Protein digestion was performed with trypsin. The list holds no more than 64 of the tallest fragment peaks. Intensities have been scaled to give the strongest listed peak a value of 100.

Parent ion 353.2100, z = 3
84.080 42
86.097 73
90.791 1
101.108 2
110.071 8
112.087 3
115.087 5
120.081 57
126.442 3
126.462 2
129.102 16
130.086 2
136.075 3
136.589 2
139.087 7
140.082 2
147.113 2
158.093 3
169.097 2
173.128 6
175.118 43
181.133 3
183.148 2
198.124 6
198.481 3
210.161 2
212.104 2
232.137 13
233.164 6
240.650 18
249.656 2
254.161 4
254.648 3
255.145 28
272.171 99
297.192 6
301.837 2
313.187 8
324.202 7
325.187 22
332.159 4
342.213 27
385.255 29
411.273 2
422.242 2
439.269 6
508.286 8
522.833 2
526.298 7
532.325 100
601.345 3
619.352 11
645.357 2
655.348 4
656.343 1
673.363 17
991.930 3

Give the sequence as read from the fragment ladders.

For precursor m/z 353.2100 and charge 3+: neutral mass 1056.608 Da.

From a start of water plus a proton (19.018), the y ions read from the C-terminal end:
y1 175.118: +156.100 = R
y2 272.171: +97.053 = P
y3 385.255: +113.084 = L/I
y4 532.325: +147.070 = F
y5 619.352: +87.027 = S
From: last y ion; to: whole peptide (MH+); difference: 438.26 = residues not identified by this step

Beginning at a proton (1.007), read the b ions from the N-terminus:
b 342.213: +341.206 = residues not identified by this step
b 439.269: +97.056 = P
b 526.298: +87.029 = S
b 673.363: +147.065 = F
MH+ - H2O - last b ion: 366.24 = residues not identified by this step

Result: [gap 341.206]PSFLPR, incomplete where a mass is shown. Mass does not tell L from I, so L stands for either.

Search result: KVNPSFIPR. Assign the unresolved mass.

KVN accounts for the 341.206 gap (calc. 341.206).
Its calculated mass is 1056.608 Da, and the precursor gives 1056.608.

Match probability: 99%
Interpreted peaks: 175.118 = y1 +R, 272.171 = y2 +P, 136.589 = y2(2+), 385.255 = y3 +I, 532.325 = y4 +F, 619.352 = y5 +S, 342.213 = b3 +KVN, 439.269 = b4 +P, 526.298 = b5 +S, 673.363 = b6 +F, 158.093 = y1-NH3, 254.161 = y2-H2O, 255.145 = y2-NH3, 601.345 = y5-H2O, 210.161 = b2-H2O, 324.202 = b3-H2O, 325.187 = b3-NH3, 422.242 = b4-NH3, 508.286 = b5-H2O, 254.648 = b5-H2O(2+), 655.348 = b6-H2O, 656.343 = b6-NH3, 101.108 = a1, 411.273 = a4, 212.104 = internal NP, 332.159 = internal PSF, 84.080 = immonium K-NH3, 86.097 = immonium L/I, 112.087 = immonium R-NH3, 120.081 = immonium F